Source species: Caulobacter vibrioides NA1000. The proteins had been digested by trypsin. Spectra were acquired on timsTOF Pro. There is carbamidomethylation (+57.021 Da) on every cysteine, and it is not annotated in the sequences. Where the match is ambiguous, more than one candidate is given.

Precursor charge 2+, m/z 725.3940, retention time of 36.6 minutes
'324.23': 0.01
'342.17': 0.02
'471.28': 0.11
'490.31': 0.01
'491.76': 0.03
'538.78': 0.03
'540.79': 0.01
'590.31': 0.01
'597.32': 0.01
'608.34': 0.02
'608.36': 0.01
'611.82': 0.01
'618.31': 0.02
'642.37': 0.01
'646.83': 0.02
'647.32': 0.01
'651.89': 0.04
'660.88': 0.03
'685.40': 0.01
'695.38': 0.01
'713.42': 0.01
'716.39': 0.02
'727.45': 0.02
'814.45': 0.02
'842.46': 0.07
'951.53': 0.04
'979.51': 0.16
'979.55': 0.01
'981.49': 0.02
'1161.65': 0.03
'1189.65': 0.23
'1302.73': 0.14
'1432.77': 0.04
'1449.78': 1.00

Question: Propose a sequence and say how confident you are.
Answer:
1) RLQIMAEHPLLE: 99%

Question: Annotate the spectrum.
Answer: 471.28 (y4+), 608.34 (y5+), 642.37 (b5+), 713.42 (b6+), 842.46 (b7+), 979.51 (b8+), 538.78 (b9++), 1189.65 (b10+), 1302.73 (b11+), 814.45 (a7+), 1161.65 (a10+), 716.39 (prec-H2O++), 1449.78 (prec+), 324.23 (internal-PLL)

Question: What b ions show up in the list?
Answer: b5, b6, b7, b8, b9, b10 and b11.

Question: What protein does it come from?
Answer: Ribosome maturation factor RimP (rimP, B8GX01), residues 39 to 50.